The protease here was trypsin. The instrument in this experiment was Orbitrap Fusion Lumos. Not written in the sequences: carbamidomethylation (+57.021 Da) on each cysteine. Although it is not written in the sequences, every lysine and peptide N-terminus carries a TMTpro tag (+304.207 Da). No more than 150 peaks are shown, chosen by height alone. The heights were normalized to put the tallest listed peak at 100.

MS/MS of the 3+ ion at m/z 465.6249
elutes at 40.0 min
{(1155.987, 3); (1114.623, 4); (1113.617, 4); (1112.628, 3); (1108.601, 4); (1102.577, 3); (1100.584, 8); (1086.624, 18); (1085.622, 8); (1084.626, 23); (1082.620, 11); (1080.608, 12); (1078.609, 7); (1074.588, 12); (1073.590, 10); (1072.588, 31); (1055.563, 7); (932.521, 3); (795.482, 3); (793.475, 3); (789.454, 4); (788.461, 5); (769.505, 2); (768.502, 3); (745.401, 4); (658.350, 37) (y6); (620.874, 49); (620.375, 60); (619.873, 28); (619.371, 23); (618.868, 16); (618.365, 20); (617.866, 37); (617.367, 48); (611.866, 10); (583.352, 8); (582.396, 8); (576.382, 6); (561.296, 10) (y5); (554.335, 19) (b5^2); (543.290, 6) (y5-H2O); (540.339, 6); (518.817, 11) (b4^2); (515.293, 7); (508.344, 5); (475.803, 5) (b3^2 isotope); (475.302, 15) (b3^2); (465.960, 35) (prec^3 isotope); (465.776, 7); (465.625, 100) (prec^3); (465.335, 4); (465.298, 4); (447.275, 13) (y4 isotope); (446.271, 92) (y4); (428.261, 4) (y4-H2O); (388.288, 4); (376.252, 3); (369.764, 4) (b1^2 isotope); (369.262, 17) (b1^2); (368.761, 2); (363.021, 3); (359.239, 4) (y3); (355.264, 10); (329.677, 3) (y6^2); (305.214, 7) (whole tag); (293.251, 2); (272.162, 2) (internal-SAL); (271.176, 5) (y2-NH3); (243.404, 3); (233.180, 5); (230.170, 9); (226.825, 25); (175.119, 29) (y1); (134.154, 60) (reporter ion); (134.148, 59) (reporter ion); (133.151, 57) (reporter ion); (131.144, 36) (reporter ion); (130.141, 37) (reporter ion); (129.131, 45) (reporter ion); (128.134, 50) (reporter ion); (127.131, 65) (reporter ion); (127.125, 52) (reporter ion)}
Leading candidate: KPN[+0.9840]SALR - 99%
Modified residues: deamidation on N3 | Formula: C49[13C]14H109N13[15N]4O17 | Bonds covered: 6 of 6 | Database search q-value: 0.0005 | Protein match: Small ribosomal subunit protein uS12 (rpsL, Q6MJ11)